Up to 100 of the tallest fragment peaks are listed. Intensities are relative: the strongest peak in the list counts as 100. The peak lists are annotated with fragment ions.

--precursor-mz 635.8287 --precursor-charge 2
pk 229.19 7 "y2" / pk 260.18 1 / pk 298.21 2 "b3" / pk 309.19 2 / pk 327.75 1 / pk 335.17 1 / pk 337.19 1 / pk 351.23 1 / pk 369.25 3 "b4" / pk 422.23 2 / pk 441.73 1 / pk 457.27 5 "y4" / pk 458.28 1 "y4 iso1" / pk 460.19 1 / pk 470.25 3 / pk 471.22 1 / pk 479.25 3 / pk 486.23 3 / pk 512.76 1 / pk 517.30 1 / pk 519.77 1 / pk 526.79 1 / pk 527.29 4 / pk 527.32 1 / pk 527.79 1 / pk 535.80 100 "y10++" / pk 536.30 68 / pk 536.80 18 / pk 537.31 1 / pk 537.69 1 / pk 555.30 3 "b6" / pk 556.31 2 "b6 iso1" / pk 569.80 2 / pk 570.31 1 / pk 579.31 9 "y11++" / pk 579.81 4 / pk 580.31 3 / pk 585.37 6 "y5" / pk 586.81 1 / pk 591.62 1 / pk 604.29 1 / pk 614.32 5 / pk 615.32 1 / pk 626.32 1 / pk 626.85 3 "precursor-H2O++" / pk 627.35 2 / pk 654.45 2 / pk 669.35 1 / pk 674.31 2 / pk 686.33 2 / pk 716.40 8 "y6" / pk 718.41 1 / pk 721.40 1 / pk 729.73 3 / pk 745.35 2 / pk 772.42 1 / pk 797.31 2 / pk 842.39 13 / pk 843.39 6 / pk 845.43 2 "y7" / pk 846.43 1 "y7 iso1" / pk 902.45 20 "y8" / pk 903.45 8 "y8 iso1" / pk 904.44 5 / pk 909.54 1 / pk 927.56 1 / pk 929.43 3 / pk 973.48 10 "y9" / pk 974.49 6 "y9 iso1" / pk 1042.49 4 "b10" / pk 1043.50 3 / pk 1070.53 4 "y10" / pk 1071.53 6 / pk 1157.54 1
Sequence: LSPAGEMKPMPL
P(correct): 0.99
Lower-ranked matches: none close
Formula: C56H95N13O16S2
Theoretical neutral mass: 1269.6461 Da
Precursor mass error: -2.6 ppm
Matched intensity: 50%
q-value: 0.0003
Species: Homo sapiens
Peptide ends: one end was not made by the enzyme

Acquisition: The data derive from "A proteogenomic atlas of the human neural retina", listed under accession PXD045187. organism=Homo sapiens. Conditions of this sample: material: neural retina; clinical group: healthy (no visual impairment). The proteins were cleaved with chymotrypsin. Instrument for these spectra: timsTOF Pro 2. Fragments were measured at unit resolution, so match them within 0.5 m/z.